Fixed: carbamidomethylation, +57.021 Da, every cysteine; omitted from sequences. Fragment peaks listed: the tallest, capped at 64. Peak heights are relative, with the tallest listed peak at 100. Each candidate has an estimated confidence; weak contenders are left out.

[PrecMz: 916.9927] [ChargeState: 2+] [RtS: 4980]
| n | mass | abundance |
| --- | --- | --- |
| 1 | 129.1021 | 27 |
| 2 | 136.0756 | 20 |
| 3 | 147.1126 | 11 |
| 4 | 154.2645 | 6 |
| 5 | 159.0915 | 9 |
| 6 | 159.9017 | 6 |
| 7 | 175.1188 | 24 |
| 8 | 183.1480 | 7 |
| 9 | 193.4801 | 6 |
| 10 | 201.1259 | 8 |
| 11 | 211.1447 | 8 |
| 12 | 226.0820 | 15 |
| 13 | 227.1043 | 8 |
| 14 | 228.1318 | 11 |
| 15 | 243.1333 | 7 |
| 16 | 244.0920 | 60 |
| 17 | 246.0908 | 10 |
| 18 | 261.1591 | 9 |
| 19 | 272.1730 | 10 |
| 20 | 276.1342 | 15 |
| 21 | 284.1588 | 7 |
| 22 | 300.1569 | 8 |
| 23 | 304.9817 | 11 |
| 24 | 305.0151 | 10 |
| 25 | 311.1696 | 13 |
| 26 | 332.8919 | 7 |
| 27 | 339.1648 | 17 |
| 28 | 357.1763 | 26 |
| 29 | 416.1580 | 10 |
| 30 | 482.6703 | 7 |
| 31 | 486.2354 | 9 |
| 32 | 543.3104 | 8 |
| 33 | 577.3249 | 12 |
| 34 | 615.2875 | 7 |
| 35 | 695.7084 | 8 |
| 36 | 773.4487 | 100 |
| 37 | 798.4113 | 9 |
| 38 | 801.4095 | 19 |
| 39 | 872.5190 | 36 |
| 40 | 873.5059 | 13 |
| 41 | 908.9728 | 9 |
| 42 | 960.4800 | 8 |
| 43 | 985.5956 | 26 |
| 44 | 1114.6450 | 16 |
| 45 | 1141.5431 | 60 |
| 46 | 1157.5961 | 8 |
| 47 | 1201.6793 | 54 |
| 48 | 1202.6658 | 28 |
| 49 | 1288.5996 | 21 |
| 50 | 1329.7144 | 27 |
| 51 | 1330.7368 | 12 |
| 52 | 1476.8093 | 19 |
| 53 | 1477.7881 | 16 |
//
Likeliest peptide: ENIFQSEIVPVSITTR [0.99]
PTMs: none
Elemental formula: C81H133N21O27
Monoisotopic mass: 1831.9680 Da
Backbone bonds with an ion: 10 of 15
Residues whose order the peaks leave open: E1-N2, F4-Q5, S12-T15
Fragment matches:
y(1)	175.1188
b(2)-H2O	226.0820
internal-NI	228.1318
internal-EI	243.1333
b(2)	244.0920
internal-IF	261.1591
internal-FQ	276.1342
internal-PVS	284.1588
b(3)-H2O	339.1648
b(3)	357.1763
b(4)-H2O	486.2354
y(5)	577.3249
y(7)	773.4487
y(8)	872.5190
y(9)	985.5956
y(10)	1114.6450
b(10)	1157.5961
y(11)	1201.6793
y(13)	1476.8093

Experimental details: Cleaved with trypsin. How were the spectra acquired? On Q Exactive HF-X, using HCD.